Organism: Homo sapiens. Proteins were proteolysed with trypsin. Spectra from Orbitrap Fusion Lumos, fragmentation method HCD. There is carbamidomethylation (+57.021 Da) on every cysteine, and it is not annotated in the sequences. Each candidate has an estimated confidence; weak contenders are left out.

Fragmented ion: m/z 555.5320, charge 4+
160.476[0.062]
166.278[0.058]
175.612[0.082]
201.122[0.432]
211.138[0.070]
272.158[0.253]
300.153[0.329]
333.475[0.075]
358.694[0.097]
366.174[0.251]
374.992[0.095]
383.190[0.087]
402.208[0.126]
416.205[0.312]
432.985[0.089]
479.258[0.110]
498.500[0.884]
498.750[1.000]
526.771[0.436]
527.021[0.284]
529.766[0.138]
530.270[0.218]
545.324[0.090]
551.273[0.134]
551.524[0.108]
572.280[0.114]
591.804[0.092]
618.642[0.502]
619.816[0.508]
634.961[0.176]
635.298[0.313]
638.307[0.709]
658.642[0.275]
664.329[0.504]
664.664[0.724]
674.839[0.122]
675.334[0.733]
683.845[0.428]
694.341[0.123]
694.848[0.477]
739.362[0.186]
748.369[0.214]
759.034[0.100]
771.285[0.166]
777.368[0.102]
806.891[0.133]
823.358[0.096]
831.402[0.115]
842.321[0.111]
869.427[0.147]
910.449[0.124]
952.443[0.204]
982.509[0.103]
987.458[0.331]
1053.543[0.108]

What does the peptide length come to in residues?
19 residues long.

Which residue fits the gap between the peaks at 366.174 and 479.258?
A residue mass of 113.084, that of leucine or isoleucine (L/I), matches the observed gap of 113.084.

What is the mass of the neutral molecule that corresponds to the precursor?
2218.099 Da, i.e. (m/z − 1.00728) × 4.

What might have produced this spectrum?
{"DLHIQSHISENRDEVEAVK": 0.99}

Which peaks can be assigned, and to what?
498.750 = y17 4+ M+1, 498.500 = y17 4+, 664.664 = y17 3+ M+1, 638.307 = y11 2+, 664.329 = y17 3+, 618.642 = y16 3+, 694.848 = y12 2+, 526.771 = y18 4+, 201.122 = a2, 987.458 = b17 2+, 300.153 = internal VEA, 635.298 = b16 3+ M+1, 416.205 = b7 2+, 527.021 = y18 4+ M+1, 658.642 = b17 3+, 366.174 = b3, 530.270 = y9 2+, 634.961 = b16 3+, 551.273 = precursor-NH3 4+, 806.891 = y14 2+, 694.341 = b6, 831.402 = b7, 479.258 = b4, 551.524 = precursor-NH3 4+ M+1, 545.324 = y5